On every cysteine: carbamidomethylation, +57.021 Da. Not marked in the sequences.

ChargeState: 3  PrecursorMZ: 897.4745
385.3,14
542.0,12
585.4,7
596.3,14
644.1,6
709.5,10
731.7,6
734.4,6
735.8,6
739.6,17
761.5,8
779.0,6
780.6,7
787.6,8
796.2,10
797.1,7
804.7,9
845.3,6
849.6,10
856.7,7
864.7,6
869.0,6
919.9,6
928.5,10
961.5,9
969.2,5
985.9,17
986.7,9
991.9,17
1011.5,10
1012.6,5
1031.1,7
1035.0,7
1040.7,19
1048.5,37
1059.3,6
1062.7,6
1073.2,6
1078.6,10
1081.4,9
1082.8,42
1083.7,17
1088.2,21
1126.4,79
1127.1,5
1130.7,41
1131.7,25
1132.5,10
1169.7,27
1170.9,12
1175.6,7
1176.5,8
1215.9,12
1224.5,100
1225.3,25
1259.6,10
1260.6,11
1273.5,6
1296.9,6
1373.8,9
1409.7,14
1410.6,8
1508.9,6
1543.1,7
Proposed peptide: LQELHLSSNGLESLSPEFLRPVPQ [90%]
Modified residues: none; Molecular formula: C120H192N32O38; Calculated mass: 2689.4075 Da; Intensity explained: 47%; Source protein: Leucine-rich alpha-2-glycoprotein (LRG1, P02750); Position in protein: 94-117; Precursor neutral mass: 2689.402 Da; Termini: one end was not made by the enzyme; Order not shown by the fragments: L1-L6, S7-L14, P16-E17, P21-V22, P23-Q24
Explained peaks:
1224.5 → b22++
1126.4 → b20++
1082.8 → y9
1048.5 → b19++
1169.7 → y10
991.9 → b18++
1083.7 → y9 isotope
596.3 → y5
1170.9 → y10 isotope
542.0 → y9++
709.5 → y6
796.2 → b15-H2O++
761.5 → b14++
1175.6 → b11-NH3
585.4 → y10++
856.7 → y7
734.4 → b6
1062.7 → b10-NH3

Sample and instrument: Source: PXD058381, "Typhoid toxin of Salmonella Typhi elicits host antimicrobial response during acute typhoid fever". The analysed material came from Homo sapiens. Conditions of this sample: material: blood plasma, immunodepleted of 14 abundant proteins. The proteins had been digested by trypsin. Fragment spectra were generated by CID and measured on LTQ Orbitrap Elite. MS2 resolution: low (0.5 m/z tolerance).